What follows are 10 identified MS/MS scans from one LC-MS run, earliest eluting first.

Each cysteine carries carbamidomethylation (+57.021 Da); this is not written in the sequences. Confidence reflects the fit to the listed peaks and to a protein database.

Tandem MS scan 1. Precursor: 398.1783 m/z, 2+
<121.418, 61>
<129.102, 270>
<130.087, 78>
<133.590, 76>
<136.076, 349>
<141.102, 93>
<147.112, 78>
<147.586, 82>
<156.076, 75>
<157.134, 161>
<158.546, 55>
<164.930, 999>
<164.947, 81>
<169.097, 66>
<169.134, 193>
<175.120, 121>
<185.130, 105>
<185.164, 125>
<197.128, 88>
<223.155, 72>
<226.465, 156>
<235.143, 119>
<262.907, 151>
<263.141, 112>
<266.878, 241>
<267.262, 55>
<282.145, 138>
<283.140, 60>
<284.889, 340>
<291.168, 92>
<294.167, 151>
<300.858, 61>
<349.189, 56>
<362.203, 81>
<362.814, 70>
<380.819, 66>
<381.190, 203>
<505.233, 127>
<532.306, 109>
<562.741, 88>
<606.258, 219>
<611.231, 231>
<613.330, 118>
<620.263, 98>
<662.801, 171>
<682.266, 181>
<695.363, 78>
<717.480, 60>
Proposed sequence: LACCSGK
Posterior probability: 90%
Identified fragments:
y1-H2O: 129.10
y5: 611.23
y6: 682.27
a2: 157.13
b2: 185.13
y3: 291.17
y1: 147.11
y1-NH3: 130.09

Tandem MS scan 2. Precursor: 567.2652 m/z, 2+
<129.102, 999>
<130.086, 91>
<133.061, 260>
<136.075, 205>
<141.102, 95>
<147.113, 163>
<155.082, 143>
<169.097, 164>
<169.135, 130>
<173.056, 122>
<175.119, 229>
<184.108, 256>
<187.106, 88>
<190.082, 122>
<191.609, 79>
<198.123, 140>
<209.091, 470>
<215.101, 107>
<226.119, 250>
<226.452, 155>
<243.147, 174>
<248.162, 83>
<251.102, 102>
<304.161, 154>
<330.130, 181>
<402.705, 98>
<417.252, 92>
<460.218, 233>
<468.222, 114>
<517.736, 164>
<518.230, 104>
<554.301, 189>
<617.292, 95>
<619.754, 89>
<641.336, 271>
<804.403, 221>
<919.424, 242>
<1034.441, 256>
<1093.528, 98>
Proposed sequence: VDDYSHIER
Posterior probability: 99%
Identified fragments:
y5: 641.34
y8: 1034.44
y7: 919.42
y7++: 460.22
y1: 175.12
y6: 804.40
imm Y: 136.08
y4: 554.30
b3: 330.13
y8++: 517.74
y2: 304.16
b2: 215.10
y6++: 402.71
y3: 417.25
a2: 187.11

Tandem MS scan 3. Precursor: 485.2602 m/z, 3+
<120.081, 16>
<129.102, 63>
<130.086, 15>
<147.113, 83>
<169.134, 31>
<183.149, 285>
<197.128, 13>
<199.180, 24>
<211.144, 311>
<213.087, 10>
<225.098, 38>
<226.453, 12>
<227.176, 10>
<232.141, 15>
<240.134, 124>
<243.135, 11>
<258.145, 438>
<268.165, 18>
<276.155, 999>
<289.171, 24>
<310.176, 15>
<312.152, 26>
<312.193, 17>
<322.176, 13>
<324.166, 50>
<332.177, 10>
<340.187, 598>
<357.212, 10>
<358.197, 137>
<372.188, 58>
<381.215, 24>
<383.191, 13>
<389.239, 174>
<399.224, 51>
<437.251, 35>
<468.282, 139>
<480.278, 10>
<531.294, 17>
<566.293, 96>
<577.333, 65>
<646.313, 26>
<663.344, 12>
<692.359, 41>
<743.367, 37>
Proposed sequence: SHVLEPVDPVAYK
Posterior probability: 90%
Identified fragments:
b5: 566.29
y1: 147.11
y5: 577.33
y1-H2O: 129.10
b3: 324.17
y6: 692.36
b2: 225.10
b4: 437.25
y3: 381.22
y5++: 289.17
y2: 310.18
y1-NH3: 130.09
b6: 663.34
b6++: 332.18
y4: 480.28

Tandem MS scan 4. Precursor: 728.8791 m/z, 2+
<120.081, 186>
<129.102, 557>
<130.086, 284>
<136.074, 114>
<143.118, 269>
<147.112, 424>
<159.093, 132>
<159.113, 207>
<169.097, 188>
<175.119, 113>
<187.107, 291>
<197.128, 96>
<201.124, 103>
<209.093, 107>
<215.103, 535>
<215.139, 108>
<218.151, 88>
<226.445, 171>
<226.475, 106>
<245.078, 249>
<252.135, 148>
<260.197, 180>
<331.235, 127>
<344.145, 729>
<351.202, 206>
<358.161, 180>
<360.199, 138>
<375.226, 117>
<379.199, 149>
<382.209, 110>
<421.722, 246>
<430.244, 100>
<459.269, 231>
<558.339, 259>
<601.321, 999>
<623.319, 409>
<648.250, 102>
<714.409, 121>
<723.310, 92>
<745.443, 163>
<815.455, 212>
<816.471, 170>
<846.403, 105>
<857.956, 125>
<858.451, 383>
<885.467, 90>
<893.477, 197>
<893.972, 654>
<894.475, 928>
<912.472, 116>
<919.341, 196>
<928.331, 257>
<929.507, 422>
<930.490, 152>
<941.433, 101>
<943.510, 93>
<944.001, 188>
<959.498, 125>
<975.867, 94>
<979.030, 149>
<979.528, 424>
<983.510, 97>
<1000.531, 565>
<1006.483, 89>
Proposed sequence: VDEIANTLPEDIK
Posterior probability: 99%
Identified fragments:
y5: 601.32
b3: 344.15
y9: 1000.53
y1-H2O: 129.10
b2: 215.10
y1: 147.11
y8: 929.51
a2: 187.11
y1-NH3: 130.09
y7: 815.46
internal DEI: 358.16
y2: 260.20
y6: 714.41
y3: 375.23
y8-NH3: 912.47
y9-NH3: 983.51

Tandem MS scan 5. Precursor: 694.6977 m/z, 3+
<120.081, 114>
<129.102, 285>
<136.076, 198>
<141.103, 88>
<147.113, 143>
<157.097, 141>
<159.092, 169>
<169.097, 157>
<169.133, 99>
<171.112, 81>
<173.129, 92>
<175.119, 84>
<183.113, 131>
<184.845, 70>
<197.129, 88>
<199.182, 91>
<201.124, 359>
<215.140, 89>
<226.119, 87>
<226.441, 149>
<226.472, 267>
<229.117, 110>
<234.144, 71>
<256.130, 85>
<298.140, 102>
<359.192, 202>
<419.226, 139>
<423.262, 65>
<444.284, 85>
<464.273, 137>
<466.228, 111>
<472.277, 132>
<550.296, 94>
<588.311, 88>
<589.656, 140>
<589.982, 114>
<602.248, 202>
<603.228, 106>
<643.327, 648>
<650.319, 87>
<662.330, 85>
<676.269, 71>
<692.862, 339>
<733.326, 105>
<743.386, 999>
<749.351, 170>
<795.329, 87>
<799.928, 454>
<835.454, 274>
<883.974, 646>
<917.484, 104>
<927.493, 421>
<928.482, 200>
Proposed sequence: EVSPALTVGEGDIDASLRPR
Posterior probability: 99%
Identified fragments:
y14++: 743.39
y12++: 643.33
y17++: 883.97
y15++: 799.93
y18++: 927.49
a2: 201.12
y13++: 692.86
internal VG-CO: 129.10
y16++: 835.45
internal PA: 169.10
internal VG: 157.10
y8++: 464.27
b5-H2O: 466.23
b2: 229.12
b3-H2O: 298.14
y10++: 550.30
internal LT: 215.14
internal PA-CO: 141.10
internal LT-H2O: 197.13
internal SPA: 256.13
y1: 175.12

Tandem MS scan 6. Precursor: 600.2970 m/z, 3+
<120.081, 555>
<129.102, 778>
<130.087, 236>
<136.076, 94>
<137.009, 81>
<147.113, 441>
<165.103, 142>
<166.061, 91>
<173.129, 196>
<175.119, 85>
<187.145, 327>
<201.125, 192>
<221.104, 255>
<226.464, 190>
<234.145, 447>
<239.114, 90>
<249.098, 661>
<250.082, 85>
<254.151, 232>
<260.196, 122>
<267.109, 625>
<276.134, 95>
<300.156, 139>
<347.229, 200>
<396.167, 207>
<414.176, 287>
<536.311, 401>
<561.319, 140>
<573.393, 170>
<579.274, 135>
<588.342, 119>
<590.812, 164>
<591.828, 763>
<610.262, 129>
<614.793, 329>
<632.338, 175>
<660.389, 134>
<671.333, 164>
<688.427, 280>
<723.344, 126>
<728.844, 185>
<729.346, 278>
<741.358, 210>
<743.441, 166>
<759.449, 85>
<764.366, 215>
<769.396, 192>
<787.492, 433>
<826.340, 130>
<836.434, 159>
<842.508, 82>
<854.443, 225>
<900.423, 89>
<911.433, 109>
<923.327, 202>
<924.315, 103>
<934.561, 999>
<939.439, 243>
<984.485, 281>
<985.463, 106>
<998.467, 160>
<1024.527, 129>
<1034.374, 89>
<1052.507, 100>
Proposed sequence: GTLADIAEQMHAADVTR
Posterior probability: 90%
Identified fragments:
y11++: 614.79
y13++ iso1: 729.35
b3-H2O: 254.15
y14++: 764.37
y7: 769.40
y13++: 728.84
y6: 632.34
y12++: 671.33
y10++: 579.27
y8: 900.42
y1: 175.12

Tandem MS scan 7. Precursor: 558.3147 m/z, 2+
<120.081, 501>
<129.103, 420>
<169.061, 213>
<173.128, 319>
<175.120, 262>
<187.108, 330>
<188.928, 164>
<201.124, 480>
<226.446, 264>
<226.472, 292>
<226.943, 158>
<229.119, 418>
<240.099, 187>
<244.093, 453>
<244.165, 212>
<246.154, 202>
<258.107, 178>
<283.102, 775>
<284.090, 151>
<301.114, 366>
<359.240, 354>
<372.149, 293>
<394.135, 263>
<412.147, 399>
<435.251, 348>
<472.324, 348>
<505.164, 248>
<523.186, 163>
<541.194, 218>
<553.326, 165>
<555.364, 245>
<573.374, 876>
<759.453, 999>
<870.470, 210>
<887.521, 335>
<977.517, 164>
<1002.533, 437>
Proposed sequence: LDQWTLLAR
Posterior probability: 99%
Identified fragments:
y6: 759.45
y5: 573.37
a2: 201.12
internal DQ: 244.09
y8: 1002.53
b2: 229.12
y3: 359.24
y7-H2O++: 435.25
y4: 472.32
y7: 887.52
y1: 175.12
y5-H2O: 555.36
b7: 870.47
y2: 246.15

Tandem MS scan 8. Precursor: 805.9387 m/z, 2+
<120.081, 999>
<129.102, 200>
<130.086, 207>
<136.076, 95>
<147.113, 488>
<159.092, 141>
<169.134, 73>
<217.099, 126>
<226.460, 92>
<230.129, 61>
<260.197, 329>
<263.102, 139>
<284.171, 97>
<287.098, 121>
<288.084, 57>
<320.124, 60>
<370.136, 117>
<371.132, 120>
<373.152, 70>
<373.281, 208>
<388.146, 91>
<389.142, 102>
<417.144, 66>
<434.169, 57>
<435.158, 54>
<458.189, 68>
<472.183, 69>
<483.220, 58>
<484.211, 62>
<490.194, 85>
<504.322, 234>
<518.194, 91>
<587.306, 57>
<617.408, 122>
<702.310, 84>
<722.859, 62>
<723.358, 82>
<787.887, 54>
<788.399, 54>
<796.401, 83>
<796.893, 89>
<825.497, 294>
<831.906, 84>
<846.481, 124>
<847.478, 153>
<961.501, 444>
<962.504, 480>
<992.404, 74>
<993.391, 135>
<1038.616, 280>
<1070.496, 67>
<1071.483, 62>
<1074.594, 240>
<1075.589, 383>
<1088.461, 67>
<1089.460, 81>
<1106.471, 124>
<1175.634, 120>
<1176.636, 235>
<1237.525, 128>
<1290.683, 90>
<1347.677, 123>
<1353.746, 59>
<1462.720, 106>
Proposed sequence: WADSLGGVPLAFIHK
Posterior probability: 90%
Identified fragments:
imm F: 120.08
y1: 147.11
y7: 825.50
y10: 1038.62
y1-NH3: 130.09
y1-H2O: 129.10
imm W: 159.09
y2: 284.17
b3: 373.15
a2: 230.13
y13: 1353.75

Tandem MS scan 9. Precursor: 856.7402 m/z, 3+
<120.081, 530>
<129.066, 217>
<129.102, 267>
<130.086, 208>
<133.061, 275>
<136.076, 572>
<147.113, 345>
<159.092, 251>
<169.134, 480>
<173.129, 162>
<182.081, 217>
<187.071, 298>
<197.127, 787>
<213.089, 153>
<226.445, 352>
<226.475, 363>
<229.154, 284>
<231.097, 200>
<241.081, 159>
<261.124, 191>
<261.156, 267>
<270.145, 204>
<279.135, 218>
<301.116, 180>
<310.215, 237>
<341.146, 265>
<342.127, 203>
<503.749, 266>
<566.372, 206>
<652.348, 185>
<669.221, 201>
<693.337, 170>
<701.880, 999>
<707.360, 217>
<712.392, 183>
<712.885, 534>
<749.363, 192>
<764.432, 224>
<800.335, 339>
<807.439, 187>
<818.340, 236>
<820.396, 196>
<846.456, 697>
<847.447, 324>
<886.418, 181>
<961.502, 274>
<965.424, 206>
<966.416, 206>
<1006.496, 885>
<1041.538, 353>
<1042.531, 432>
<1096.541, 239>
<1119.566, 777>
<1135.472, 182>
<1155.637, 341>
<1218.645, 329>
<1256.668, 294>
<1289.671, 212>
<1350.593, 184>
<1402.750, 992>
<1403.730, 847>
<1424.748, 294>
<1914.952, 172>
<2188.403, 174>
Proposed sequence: EETETDLFGEQAVLCGGTEELIK
Posterior probability: 90%
Identified fragments:
y9: 1006.50
y10: 1119.57
y8: 846.46
imm F: 120.08
y1: 147.11
b7-H2O: 800.34
y11: 1218.65
y1-H2O: 129.10
y9++: 503.75
y20-NH3++: 1096.54
b7: 818.34
y12: 1289.67
y1-NH3: 130.09
b8: 965.42
b3-H2O: 342.13
a2: 231.10
b12: 1350.59
b2-H2O: 241.08

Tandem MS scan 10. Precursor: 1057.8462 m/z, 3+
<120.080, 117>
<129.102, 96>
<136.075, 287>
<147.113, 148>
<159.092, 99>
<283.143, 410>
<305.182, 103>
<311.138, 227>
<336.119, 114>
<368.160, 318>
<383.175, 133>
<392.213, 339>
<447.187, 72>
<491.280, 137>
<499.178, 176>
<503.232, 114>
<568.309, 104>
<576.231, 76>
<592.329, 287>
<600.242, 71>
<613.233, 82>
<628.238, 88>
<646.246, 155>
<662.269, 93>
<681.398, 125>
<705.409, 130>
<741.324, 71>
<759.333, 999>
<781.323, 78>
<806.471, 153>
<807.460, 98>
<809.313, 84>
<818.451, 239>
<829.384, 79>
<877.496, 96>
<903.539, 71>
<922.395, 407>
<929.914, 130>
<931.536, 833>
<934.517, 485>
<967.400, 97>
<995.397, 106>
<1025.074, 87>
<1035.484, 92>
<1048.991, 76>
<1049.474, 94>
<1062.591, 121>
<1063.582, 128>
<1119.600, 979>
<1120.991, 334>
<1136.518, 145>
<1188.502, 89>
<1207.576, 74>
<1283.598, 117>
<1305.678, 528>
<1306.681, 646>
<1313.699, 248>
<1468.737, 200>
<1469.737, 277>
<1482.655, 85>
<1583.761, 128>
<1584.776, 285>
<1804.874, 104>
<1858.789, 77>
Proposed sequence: LHPTQQILPPGMPGYEEFTLYPGPDMDK
Posterior probability: 90%
Identified fragments:
y7: 759.33
b8: 931.54
y8: 922.40
y20++: 1120.99
imm Y: 136.08
b12: 1313.70
b7: 818.45
y1: 147.11
y10: 1136.52
internal PPGM: 383.18
y16++: 929.91
imm F: 120.08
y11: 1283.60
internal PTQQI: 568.31
y1-H2O: 129.10
y9: 1035.48
internal PGYEE: 576.23
internal PGYE: 447.19
a8: 903.54
y7-H2O: 741.32

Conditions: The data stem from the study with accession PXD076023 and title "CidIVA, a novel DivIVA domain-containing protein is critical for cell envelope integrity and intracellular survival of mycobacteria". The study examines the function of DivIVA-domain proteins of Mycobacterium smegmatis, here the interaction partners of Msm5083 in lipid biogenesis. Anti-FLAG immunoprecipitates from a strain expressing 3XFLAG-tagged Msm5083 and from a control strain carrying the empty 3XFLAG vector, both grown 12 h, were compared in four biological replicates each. Experimental condition: organism: Mycobacterium smegmatis; material: cell lysate immunoprecipitate; treatment: anti-FLAG pull-down; time: 12 h growth. Protease: trypsin. Measured on orbitrap (HCD).